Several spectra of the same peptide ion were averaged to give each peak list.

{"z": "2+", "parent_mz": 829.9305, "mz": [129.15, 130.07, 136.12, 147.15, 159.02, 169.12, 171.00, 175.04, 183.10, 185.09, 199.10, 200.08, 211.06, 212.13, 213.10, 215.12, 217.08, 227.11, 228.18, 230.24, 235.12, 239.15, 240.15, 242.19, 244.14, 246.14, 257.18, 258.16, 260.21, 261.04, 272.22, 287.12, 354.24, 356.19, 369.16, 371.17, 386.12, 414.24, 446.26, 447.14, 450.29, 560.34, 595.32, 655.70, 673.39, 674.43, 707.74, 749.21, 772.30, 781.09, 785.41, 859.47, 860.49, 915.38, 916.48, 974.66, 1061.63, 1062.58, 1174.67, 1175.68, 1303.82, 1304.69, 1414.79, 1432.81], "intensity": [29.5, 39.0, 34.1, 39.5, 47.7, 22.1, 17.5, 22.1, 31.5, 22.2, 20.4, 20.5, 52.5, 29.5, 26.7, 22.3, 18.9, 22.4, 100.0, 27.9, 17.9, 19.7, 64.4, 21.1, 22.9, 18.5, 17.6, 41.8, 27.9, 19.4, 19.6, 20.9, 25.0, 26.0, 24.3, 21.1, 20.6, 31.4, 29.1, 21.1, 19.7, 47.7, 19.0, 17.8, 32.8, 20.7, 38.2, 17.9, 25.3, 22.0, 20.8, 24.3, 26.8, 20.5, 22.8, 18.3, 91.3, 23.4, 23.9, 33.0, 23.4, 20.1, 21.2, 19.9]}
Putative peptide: VQQELSDWLNWLK, almost certain
Share of listed intensity explained: 41% | Bond coverage: 11 of 12 | Stretches of unproven order: V1-Q2
Fragment ions: 147.15 y1, 260.21 y2, 446.26 y3, 560.34 y4, 673.39 y5, 859.47 y6, 974.66 y7, 1061.63 y8, 1174.67 y9, 1303.82 y10, 228.18 b2, 356.19 b3, 129.15 y1-H2O, 130.07 y1-NH3, 242.19 y2-H2O, 211.06 b2-NH3, 200.08 a2, 159.02 imm(W), 1062.58 y8 13C, 1304.69 y10 13C

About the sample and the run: In terms of species, the sample is from Zea mays. Note that fragmentation was by HCD. Fragment m/z values are accurate only to about 0.5.